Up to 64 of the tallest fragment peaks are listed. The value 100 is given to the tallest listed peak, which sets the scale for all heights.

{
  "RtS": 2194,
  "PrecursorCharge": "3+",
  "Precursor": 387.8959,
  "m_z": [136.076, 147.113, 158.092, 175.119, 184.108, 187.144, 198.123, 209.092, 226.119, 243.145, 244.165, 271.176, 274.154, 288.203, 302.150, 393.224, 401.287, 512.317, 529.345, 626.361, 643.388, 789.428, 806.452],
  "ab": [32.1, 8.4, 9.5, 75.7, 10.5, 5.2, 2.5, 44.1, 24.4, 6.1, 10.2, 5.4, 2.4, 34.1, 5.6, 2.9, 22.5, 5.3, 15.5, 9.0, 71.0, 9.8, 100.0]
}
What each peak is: 136.076 (immonium Y); 158.092 (y1-NH3+); 175.119 (y1+); 243.145 (internal NK); 271.176 (y2-NH3+); 288.203 (y2+); 401.287 (y3+); 512.317 (y4-NH3+); 529.345 (y4+); 626.361 (y5-NH3+); 643.388 (y5+); 789.428 (y6-NH3+); 806.452 (y6+)
Rank 1: INKYNQLLR - 99%
Formula: C52H88N16O14; Monoisotopic mass: 1160.6666 Da; Backbone bonds with an ion: 6 of 8; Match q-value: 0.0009

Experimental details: Proteins were digested with trypsin. The peptides were measured on Q Exactive.